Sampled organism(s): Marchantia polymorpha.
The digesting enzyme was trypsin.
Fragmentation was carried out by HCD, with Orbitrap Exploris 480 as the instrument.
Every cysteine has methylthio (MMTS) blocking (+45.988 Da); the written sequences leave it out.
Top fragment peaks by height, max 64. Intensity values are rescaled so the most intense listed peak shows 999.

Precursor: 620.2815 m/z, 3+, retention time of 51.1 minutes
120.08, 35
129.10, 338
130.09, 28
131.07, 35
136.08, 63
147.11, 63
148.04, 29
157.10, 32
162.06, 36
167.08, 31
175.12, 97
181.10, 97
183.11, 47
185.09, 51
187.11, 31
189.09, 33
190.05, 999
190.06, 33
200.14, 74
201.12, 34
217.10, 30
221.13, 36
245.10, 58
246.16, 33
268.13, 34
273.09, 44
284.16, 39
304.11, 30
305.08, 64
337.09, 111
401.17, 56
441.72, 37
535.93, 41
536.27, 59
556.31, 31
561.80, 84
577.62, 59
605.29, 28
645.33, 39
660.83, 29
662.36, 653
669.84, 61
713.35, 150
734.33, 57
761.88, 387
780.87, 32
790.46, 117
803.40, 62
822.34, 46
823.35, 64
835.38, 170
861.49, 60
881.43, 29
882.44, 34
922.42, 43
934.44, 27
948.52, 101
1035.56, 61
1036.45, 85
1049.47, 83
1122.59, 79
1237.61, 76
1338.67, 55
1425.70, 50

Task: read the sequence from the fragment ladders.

The 3+ precursor at m/z 620.2815 corresponds to a neutral mass of 1857.823 Da.

y series | from C-terminus | start H2O + H+ (19.018):
y1 175.12: +156.10 = R
y(n) 662.36: +487.24 = a gap (residues unknown)
y(n) 790.46: +128.10 = K
y(n) 861.49: +71.03 = A
y(n) 948.52: +87.03 = S
y(n) 1035.56: +87.04 = S
y(n) 1122.59: +87.03 = S
y(n) 1237.61: +115.02 = D
y(n) 1338.67: +101.06 = T
y(n) 1425.70: +87.03 = S
Step from the last y ion to MH+: 433.13 = a gap (residues unknown)

b ions read from the N-terminal end; the starting point is a proton (1.007):
b1 190.05: +189.04 = M(+15.99) with the terminal +42.01
b2 337.09: +147.04 = M(+15.99)

Between the cleavages of b 337.09 and y 1425.70, by the precursor mass: 97.05 = P

Reading, N- to C-terminus: (+42.01)-M(+15.99)M(+15.99)PSTDSSSAK(487.24 Da)R (unresolved stretches are given as masses).

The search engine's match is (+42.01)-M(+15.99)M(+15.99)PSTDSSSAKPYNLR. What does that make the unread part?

487.24 Da is PYNL, whose residues add up to 487.243.
The whole peptide comes to 1857.824 Da, against 1857.823 measured.

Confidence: 99%
Ions assigned:
  190.05 b1
  662.36 y5
  761.88 y14++
  713.35 y13++
  790.46 y6
  337.09 b2
  948.52 y8
  175.12 y1
  561.80 y10++
  1122.59 y10
  1237.61 y11
  200.14 int AK
  136.08 immonium Y
  1035.56 y9
  669.84 y12++
  861.49 y7
  245.10 int M(+15.99)P
  401.17 int PSTD
  1338.67 y12
  185.09 int PS
  1425.70 y13
  273.09 b2-CH4SO
  645.33 y5-NH3
  162.06 a1
  189.09 int ST
  157.10 int PS-CO
  167.08 int PS-H2O
  217.10 int M(+15.99)P-CO
  304.11 int STD
  660.83 y12-H2O++